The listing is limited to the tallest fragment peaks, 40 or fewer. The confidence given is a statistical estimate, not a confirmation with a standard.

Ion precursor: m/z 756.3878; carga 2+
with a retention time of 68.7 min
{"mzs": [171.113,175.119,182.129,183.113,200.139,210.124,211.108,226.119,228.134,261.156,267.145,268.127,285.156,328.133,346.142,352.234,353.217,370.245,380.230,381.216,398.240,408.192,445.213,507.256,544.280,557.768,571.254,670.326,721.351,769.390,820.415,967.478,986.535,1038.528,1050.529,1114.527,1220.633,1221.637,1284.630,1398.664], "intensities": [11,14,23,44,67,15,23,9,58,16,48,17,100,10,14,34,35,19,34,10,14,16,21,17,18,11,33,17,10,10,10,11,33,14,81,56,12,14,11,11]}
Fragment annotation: {"285.156": "b3+", "1050.529": "y9-CH4SO+", "200.139": "a2+", "228.134": "b2+", "1114.527": "y9+", "267.145": "b3-H2O+", "380.230": "b4-H2O+", "571.254": "y4+", "211.108": "b2-NH3+", "445.213": "internal-PTM(ox)V", "370.245": "a4+", "544.280": "internal-PTM(ox)VV", "268.127": "b3-NH3+", "670.326": "y5+", "261.156": "y2+", "210.124": "b2-H2O+", "346.142": "internal-PTM(ox)", "398.240": "b4+", "1221.637": "y11-CH4SO+ isotope", "1220.633": "y11-CH4SO+", "557.768": "y9++", "171.113": "internal-GI", "1284.630": "y11+", "381.216": "b4-NH3+", "769.390": "y6+", "328.133": "internal-PTM(ox)-H2O"}
Match: QVGIPTM(ox)VVFM(diox)NK (prob. 80%) / QVGIP(ox)TMVVFM(diox)NK (prob. 5%)
Neutral mass: 1510.761 Da

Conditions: Peptides were produced with trypsin as the protease. The instrument in this experiment was Q Exactive.